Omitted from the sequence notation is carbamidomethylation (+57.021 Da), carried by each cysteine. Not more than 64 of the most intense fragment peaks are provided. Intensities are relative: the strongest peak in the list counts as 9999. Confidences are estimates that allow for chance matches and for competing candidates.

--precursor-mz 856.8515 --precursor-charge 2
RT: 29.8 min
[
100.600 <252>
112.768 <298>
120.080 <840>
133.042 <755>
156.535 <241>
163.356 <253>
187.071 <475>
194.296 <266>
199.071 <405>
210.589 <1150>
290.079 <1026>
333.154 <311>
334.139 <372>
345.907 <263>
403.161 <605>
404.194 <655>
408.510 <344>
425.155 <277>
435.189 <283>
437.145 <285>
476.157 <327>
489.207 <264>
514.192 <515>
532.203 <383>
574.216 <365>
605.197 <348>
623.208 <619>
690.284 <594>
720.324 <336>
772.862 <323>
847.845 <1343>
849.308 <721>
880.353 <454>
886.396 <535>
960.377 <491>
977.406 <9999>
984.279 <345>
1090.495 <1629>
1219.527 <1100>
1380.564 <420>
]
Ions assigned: 120.080: imm F, 133.042: imm C(cam), 187.071: b2, 290.079: internal-CE, 334.139: b3, 403.161: internal-CEL, 404.194: y3, 437.145: internal-FCE, 476.157: b4-H2O, 489.207: y7^2, 574.216: internal-PCCR, 605.197: b5-H2O, 623.208: b5, 690.284: y10^2, 720.324: y5, 847.845: precursor-H2O^2, 880.353: y6, 960.377: y7-NH3, 977.406: y7, 1090.495: y8, 1219.527: y9
Peptide call: EGFCELPCCRPCK (almost certain)
Chemical formula: C69H109N21O22S4; Calculated monoisotopic mass: 1711.6939 Da; Measured neutral mass: 1711.688 Da; Order taken from the database: E1-G2, C9-R10, P11-K13

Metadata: Source organism: Actinia fragacea. Sample conditions: extract: SDT buffer protein extract, trypsin digest. Digestion protease: trypsin. MS/MS acquired on Q Exactive HF.